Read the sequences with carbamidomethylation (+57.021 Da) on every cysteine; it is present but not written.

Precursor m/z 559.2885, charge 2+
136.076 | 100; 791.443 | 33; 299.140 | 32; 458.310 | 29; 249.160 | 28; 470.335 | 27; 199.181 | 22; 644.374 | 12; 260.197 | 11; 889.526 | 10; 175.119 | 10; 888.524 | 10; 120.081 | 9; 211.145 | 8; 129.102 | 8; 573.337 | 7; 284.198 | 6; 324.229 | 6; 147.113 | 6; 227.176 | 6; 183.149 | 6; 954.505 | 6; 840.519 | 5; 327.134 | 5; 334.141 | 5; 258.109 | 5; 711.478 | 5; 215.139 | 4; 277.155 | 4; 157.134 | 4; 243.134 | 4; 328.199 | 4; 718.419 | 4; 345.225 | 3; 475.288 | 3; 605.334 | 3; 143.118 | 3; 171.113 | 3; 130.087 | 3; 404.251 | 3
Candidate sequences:
1. YYFADIGLR [confident]
Modifications: none
Share of listed intensity explained: 58%
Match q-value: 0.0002
Protein match: ATPase (HMPREF0397_1994, D5RFK9)
Protein positions: 316-324
Order not shown by the fragments: G7-L8
Matched peaks: 120.08 Imm-F; 136.08 Imm-Y; 143.12 internal-IG-28; 171.11 internal-IG; 175.12 y1; 284.20 internal-IGL; 299.14 a2; 327.13 b2; 328.20 y3-17; 334.14 internal-FAD; 345.23 y3; 458.31 y4; 573.34 y5; 644.37 y6; 791.44 y7; 954.51 y8

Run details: Material from Fusobacterium nucleatum subsp. nucleatum ATCC 23726 was analysed. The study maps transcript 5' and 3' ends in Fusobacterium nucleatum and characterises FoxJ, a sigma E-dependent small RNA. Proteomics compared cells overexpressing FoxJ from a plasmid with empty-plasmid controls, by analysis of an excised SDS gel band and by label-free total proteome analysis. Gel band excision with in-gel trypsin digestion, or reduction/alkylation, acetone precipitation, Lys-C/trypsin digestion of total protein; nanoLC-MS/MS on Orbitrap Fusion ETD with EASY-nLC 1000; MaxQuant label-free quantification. Conditions of this sample: strain: ATCC 23726; material: cells; genome: NZ_CP028109.1. Digestion protease: trypsin. MS instrument: Orbitrap Fusion | fragmentation: HCD.